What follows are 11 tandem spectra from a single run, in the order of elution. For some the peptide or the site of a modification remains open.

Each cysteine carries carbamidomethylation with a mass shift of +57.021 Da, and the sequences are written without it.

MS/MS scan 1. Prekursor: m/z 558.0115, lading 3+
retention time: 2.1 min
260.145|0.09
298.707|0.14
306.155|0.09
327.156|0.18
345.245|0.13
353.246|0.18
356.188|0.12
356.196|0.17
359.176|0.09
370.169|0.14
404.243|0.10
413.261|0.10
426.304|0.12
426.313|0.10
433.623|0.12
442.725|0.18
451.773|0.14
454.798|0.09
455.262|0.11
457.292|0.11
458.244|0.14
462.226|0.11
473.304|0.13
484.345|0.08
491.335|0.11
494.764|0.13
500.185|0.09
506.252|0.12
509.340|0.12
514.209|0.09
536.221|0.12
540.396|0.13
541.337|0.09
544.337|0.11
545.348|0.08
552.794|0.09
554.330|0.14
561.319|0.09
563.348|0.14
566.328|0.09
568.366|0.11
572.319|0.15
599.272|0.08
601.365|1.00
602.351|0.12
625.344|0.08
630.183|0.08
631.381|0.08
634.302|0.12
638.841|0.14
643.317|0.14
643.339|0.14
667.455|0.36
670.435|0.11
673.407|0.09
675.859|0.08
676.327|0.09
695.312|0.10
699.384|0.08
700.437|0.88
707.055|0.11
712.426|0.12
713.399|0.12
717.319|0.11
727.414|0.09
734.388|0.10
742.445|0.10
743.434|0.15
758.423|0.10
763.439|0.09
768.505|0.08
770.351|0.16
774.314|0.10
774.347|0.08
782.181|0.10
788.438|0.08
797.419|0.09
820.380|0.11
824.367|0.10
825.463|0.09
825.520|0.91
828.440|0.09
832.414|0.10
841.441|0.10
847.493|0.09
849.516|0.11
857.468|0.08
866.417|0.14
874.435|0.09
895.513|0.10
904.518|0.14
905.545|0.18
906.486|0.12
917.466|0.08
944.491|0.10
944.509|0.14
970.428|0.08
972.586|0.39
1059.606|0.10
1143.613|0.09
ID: KVVVIGATGFVGAQVVK, probability 99%
Modified residues: none; Calculated mass: 1671.0083 Da; Measured neutral mass: 1671.013 Da
What each peak is: 345.245 is y3, 473.304 is y4, 544.337 is y5, 601.365 is y6, 700.437 is y7, 847.493 is y8, 904.518 is y9, 673.407 is y14++, 426.304 is b4, 298.707 is b6++, 667.455 is b7, 768.505 is b8, 825.520 is b9, 413.261 is b9++, 972.586 is b10

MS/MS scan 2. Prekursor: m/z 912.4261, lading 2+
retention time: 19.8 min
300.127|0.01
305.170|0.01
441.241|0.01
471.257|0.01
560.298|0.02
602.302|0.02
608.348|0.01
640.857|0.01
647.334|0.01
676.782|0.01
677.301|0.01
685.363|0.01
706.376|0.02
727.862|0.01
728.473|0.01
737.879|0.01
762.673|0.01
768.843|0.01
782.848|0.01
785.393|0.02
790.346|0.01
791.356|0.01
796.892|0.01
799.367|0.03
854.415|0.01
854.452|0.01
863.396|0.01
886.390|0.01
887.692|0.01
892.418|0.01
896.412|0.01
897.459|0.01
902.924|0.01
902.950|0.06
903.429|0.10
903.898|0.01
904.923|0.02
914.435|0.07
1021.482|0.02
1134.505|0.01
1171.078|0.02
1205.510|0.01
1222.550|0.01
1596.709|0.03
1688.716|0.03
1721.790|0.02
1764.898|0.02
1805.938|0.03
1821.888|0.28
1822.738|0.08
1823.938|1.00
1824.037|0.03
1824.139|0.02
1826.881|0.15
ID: NIDKMNSGTTDENGTVK, probability 90%
Modified residues: none; Calculated mass: 1822.8367 Da; Measured neutral mass: 1822.838 Da
What each peak is: 647.334 is y6, 863.396 is y8, 1021.482 is y10, 1222.550 is y12, 677.301 is y13++, 1596.709 is y15, 471.257 is b4, 602.302 is b5, 1205.510 is y12-NH3, 790.346 is y15-NH3++, 903.429 is prec-H2O++, 903.898 is prec-NH3++

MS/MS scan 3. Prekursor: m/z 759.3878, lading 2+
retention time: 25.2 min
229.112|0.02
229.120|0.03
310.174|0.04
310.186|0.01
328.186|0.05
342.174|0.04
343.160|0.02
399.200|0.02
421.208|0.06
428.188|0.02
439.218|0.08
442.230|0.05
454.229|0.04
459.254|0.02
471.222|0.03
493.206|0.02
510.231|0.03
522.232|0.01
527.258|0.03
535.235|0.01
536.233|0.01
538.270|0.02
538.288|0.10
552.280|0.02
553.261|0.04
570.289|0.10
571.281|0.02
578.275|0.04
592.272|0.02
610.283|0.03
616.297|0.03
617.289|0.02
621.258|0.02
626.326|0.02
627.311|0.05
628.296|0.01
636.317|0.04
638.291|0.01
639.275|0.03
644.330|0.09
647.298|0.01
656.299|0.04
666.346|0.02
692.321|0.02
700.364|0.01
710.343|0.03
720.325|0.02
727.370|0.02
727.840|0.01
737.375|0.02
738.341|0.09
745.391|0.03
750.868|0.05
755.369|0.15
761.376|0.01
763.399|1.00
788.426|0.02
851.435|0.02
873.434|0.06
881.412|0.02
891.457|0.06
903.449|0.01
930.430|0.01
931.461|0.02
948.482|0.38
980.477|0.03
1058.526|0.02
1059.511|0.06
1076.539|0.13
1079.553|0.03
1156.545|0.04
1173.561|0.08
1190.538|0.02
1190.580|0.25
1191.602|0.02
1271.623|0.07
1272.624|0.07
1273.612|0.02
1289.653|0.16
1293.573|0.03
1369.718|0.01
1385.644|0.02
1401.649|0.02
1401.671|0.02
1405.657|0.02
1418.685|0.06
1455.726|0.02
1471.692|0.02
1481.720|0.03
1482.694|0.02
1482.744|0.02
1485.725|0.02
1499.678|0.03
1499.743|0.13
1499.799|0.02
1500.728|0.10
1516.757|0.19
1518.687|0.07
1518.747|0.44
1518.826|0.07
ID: VEVNQGQPQVEYK, probability 99%
Modified residues: none; Calculated mass: 1516.7522 Da; Measured neutral mass: 1516.761 Da
What each peak is: 310.174 is y2, 439.218 is y3, 538.288 is y4, 666.346 is y5, 763.399 is y6, 891.457 is y7, 948.482 is y8, 1076.539 is y9, 1190.580 is y10, 1289.653 is y11, 1418.685 is y12, 229.120 is b2, 328.186 is b3, 442.230 is b4, 570.289 is b5, 627.311 is b6, 755.369 is b7, 980.477 is b9, 1079.553 is b10, 421.208 is y3-H2O, 745.391 is y6-H2O, 931.461 is y8-NH3, 1058.526 is y9-H2O, 1059.511 is y9-NH3, 1173.561 is y10-NH3, 1272.624 is y11-NH3, 636.317 is y11-H2O++, 1401.671 is y12-NH3, 552.280 is b5-H2O, 553.261 is b5-NH3, 610.283 is b6-NH3, 738.341 is b7-NH3, 727.370 is a7, 750.868 is prec-NH3++, 343.160 is int EVN, 399.200 is int VNQG, 428.188 is int NQGQ, 454.229 is int PQVE, 471.222 is int EVNQ, 617.289 is int PQVEY

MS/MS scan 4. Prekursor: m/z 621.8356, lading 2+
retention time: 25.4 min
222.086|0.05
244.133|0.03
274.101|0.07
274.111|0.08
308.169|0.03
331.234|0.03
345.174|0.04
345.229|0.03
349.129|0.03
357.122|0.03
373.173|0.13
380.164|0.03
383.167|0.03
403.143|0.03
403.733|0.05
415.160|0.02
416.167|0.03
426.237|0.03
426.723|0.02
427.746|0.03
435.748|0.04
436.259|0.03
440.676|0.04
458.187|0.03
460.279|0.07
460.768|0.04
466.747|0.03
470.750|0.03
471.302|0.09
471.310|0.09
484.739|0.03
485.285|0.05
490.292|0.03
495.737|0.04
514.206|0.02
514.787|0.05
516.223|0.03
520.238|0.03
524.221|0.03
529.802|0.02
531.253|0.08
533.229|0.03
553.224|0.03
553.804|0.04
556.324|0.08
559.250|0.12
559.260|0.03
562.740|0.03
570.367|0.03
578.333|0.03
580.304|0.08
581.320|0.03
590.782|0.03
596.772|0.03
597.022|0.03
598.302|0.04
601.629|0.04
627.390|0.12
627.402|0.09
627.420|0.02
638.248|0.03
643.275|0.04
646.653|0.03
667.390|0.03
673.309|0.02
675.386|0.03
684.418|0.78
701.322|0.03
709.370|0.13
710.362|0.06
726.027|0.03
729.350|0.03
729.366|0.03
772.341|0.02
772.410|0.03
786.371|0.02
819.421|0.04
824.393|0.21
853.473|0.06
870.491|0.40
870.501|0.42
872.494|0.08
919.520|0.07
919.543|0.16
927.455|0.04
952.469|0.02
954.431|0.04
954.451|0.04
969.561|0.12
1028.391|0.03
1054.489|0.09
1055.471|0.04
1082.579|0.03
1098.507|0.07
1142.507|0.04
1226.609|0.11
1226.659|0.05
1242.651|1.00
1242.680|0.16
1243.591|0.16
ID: SGEVWGGVPARK, probability 99%
Modified residues: none; Calculated mass: 1241.6517 Da; Measured neutral mass: 1241.657 Da
What each peak is: 471.302 is y4, 570.367 is y5, 627.390 is y6, 684.418 is y7, 870.491 is y8, 435.748 is y8++, 969.561 is y9, 485.285 is y9++, 274.101 is b3, 373.173 is b4, 559.250 is b5, 667.390 is y7-NH3, 853.473 is y8-NH3, 345.174 is a4, 531.253 is a5, 1242.651 is prec

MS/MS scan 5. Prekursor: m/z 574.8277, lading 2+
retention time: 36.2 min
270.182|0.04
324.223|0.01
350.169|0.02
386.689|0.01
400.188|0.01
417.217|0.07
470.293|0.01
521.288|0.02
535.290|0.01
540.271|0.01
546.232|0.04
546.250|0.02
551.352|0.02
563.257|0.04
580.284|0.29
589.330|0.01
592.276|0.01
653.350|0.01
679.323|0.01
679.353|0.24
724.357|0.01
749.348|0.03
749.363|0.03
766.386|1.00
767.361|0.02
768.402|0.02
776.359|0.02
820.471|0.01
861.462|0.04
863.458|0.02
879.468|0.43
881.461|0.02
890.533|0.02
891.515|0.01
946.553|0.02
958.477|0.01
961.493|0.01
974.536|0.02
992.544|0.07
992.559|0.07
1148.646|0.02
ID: GVLLSVYQNR, probability 99%
Modified residues: none; Calculated mass: 1147.6350 Da; Measured neutral mass: 1147.641 Da
What each peak is: 417.217 is y3, 580.284 is y4, 679.353 is y5, 766.386 is y6, 879.468 is y7, 992.559 is y8, 270.182 is b3, 470.293 is b5, 974.536 is b9, 563.257 is y4-NH3, 749.363 is y6-NH3, 861.462 is y7-H2O, 551.352 is b6-H2O, 1148.646 is prec, 350.169 is int SVY

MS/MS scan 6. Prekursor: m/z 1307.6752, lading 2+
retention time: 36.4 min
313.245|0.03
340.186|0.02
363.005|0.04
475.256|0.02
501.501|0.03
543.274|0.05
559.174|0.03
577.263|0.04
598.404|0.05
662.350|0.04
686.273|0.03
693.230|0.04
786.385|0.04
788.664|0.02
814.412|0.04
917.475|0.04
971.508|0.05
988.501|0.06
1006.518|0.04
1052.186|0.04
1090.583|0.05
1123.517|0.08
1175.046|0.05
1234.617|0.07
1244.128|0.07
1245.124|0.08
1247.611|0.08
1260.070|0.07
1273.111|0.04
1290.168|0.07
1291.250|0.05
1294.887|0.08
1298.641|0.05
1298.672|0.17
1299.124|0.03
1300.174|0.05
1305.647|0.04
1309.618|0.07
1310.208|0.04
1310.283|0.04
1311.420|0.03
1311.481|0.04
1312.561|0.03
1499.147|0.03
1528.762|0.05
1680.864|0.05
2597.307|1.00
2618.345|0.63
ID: QLVYLDNAATSQKPNSVLEVCHK, probability 60%
Measured neutral mass: 2613.336 Da
What each peak is: 543.274 is y4, 971.508 is y8, 917.475 is b8, 988.501 is b9, 1234.617 is b22++, 1680.864 is y15-NH3, 1298.672 is prec-H2O++

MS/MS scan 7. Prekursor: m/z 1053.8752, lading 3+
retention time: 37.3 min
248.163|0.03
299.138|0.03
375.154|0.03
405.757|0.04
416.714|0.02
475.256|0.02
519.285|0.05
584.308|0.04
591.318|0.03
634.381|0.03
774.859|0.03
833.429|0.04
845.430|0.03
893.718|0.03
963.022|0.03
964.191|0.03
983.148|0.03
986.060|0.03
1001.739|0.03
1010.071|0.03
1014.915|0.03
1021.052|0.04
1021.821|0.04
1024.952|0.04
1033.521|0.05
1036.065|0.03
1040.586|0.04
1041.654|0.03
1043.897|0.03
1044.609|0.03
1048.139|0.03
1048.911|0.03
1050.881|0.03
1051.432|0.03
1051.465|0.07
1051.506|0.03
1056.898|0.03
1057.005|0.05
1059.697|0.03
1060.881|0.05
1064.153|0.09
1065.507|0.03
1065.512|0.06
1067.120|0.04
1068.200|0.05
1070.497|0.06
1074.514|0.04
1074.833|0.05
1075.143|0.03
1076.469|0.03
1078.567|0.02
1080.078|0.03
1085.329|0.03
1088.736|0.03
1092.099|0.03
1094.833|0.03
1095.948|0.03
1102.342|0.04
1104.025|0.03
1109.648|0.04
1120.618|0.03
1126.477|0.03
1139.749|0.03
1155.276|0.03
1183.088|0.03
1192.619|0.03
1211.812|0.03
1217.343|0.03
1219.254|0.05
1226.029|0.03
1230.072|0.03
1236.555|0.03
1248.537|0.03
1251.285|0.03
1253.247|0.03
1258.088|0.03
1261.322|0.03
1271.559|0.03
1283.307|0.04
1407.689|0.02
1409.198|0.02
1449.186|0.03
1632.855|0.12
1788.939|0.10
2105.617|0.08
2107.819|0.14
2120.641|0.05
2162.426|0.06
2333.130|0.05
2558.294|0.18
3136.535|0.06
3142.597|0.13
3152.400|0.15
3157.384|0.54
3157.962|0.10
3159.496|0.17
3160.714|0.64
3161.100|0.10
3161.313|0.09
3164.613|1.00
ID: TGVSEKPKPQVTNEHGVEFFTTNIGDVTK, probability 90%
Modified residues: none; Calculated mass: 3158.5884 Da; Measured neutral mass: 3158.604 Da
What each peak is: 248.163 is y2, 519.285 is y5, 2333.130 is y21, 2558.294 is y23, 1632.855 is b15, 845.430 is b16++, 1788.939 is b17, 1078.567 is y10-NH3, 584.308 is b6-H2O

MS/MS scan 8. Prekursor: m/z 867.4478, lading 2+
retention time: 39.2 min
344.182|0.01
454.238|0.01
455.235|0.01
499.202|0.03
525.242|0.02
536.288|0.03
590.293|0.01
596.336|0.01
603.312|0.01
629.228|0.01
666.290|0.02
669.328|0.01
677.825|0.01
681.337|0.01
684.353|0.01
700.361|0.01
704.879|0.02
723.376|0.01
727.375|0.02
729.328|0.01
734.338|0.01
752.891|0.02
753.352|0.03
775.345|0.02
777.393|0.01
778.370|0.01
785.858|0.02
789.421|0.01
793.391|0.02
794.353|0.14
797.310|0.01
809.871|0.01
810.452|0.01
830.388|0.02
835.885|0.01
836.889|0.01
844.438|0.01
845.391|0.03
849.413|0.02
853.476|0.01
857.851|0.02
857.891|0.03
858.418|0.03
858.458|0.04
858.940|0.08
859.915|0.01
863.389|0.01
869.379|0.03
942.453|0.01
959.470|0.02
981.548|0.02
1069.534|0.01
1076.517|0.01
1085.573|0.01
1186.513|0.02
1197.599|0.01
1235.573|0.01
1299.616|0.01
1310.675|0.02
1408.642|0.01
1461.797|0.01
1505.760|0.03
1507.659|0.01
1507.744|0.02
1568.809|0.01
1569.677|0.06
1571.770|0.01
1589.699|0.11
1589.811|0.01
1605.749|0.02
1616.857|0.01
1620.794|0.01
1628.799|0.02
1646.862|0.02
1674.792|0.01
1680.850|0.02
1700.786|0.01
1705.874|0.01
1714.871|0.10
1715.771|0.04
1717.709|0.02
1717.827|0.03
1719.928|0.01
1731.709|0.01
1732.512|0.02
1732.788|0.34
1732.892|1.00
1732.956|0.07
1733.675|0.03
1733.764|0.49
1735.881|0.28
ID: SHDGKDIPLSFIYNK, probability 90%
Modified residues: none; Calculated mass: 1732.8784 Da; Measured neutral mass: 1732.881 Da
What each peak is: 981.548 is y8, 1646.862 is y14, 525.242 is b5, 753.352 is b7, 1197.599 is b11, 1310.675 is b12, 596.336 is y10-H2O++, 590.293 is b11-H2O++, 858.458 is prec-H2O++, 858.940 is prec-NH3++

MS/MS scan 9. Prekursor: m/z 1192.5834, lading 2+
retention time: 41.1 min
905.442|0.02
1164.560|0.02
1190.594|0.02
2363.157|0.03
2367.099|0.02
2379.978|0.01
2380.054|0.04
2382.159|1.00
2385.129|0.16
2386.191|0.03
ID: SFTNGSPDITTVSATPTTDVMNK, probability 60%
Measured neutral mass: 2383.152 Da
What each peak is: 905.442 is y8, 1164.560 is y11

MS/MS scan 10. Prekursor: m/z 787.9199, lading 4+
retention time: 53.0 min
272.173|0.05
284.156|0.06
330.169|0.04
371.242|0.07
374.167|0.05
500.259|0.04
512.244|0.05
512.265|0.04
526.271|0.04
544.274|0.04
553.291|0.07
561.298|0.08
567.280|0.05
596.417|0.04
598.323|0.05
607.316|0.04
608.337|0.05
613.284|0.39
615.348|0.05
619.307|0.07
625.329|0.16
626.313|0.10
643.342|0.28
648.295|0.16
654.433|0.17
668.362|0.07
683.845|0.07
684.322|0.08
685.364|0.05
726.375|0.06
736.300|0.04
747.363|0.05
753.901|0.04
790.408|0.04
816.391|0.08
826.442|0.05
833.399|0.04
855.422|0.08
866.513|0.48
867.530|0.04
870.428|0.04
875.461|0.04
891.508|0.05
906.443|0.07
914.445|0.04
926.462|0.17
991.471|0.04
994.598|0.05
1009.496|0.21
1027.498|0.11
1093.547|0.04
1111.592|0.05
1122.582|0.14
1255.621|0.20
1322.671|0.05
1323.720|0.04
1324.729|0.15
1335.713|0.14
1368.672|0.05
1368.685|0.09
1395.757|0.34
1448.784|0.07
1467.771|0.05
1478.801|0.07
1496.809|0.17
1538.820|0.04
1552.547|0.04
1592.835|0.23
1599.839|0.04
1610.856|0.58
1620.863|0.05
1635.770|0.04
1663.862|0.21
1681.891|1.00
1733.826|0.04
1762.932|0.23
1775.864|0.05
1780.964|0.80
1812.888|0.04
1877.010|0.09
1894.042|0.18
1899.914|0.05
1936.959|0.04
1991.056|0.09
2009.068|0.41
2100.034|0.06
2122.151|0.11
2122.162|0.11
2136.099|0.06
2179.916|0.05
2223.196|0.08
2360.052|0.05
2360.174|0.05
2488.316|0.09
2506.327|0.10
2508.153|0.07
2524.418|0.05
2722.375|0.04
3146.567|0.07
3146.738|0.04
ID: VGINTSAPDATLDIVANTADNTKPDGLLVPR, probability 99%
Modified residues: none; Calculated mass: 3147.6412 Da; Measured neutral mass: 3147.650 Da
What each peak is: 272.173 is y2, 371.242 is y3, 654.433 is y6, 866.513 is y8, 994.598 is y9, 1324.729 is y12, 1395.757 is y13, 1496.809 is y14, 1610.856 is y15, 1681.891 is y16, 561.298 is y16+++, 1780.964 is y17, 1894.042 is y18, 2009.068 is y19, 2122.151 is y20, 2223.196 is y21, 2506.327 is y24, 643.342 is b7, 855.422 is b9, 926.462 is b10, 1027.498 is b11, 1255.621 is b13, 1368.685 is b14, 1467.771 is b15, 1538.820 is b16, 1478.801 is y14-H2O, 1592.835 is y15-H2O, 1663.862 is y16-H2O, 1762.932 is y17-H2O, 1877.010 is y18-NH3, 1991.056 is y19-H2O, 2488.316 is y24-H2O, 625.329 is b7-H2O, 626.313 is b7-NH3, 1009.496 is b11-H2O, 1122.582 is b12-H2O, 615.348 is a7, 330.169 is int TLD, 374.167 is int NTSA, 613.284 is int PDATLD

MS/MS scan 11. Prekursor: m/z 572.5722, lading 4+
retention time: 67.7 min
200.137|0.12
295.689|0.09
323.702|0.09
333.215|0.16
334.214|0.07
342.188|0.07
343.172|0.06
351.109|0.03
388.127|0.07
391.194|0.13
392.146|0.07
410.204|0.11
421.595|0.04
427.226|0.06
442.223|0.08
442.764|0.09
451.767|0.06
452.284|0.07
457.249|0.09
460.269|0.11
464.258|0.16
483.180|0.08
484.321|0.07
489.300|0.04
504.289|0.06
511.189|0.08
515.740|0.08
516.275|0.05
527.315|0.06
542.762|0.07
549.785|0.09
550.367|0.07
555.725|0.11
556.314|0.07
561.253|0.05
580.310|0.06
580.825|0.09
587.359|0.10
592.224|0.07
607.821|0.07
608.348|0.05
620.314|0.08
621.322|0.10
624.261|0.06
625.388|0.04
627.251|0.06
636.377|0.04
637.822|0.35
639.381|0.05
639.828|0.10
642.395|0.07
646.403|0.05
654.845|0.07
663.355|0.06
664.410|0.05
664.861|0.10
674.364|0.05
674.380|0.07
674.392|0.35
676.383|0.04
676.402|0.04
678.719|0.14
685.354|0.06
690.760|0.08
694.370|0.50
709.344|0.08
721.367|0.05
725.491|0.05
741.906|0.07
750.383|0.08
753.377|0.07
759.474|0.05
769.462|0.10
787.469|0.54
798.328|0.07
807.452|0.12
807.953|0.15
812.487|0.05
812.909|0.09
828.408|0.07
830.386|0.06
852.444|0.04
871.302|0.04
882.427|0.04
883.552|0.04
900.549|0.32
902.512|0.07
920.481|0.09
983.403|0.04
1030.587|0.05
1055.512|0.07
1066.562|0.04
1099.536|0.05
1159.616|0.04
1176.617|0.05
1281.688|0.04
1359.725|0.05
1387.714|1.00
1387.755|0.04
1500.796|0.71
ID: FKDLGLLIIDEEHKFGVSVK, probability 99%
Modified residues: none; Calculated mass: 2286.2624 Da; Measured neutral mass: 2286.260 Da
What each peak is: 333.215 is y3, 489.300 is y5, 636.377 is y6, 1030.587 is y9, 1159.616 is y10, 580.310 is y10++, 637.822 is y11++, 1387.714 is y12, 694.370 is y12++, 1500.796 is y13, 807.452 is y14++, 391.194 is b3, 504.289 is b4, 674.392 is b6, 787.469 is b7, 900.549 is b8, 741.906 is y13-H2O++, 769.462 is b7-H2O, 556.314 is b10-NH3++, 685.354 is b12-NH3++, 759.474 is a7, 807.953 is y14++ isotope

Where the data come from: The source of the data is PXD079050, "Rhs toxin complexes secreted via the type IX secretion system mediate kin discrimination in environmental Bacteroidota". The sample is from Chryseobacterium nematophagum. The sample: material: culture supernatant (secreted proteins); time: overnight culture; extract: TCA precipitation. Digested with trypsin. MS/MS acquired on timsTOF HT.